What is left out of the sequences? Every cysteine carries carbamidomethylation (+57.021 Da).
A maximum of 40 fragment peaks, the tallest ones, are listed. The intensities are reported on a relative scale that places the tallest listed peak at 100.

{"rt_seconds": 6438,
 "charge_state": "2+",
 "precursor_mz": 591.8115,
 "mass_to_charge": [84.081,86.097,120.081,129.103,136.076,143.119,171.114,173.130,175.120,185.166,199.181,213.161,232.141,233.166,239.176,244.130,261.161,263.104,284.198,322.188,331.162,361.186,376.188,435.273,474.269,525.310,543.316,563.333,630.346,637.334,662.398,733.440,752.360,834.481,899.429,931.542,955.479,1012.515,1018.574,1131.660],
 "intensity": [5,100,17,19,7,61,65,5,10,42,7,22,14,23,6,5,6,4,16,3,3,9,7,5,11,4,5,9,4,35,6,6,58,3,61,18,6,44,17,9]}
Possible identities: {"AVLFDYIEGR": "99%"}
Modifications: none
Explained intensity: 72%
Bonds covered: 8 of 9
Neutral mass: 1181.608 Da
Residues the ladder does not order: A1-V2
Peak identities:
imm. L/I: 86.097
imm. F: 120.081
imm. Y: 136.076
a2: 143.119
b2: 171.114
y1: 175.120
y2: 232.141
int(LF-CO): 233.166
int(LF): 261.161
int(FD): 263.104
b3: 284.198
y3: 361.186
int(LFD): 376.188
y4: 474.269
y5: 637.334
y6: 752.360
y7: 899.429
y8: 1012.515
Likely co-fragmented peptide: VLVSDKLSPTAVQIFR/3 at m/z 591.68, with b2 213.161, y2 322.188, y3 435.273, y4 563.333, y5 662.398, y6 733.440, y8 931.542, y9 1018.574, y10 1131.660

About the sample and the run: Enzymatic digestion was performed using trypsin. Acquired on Q Exactive.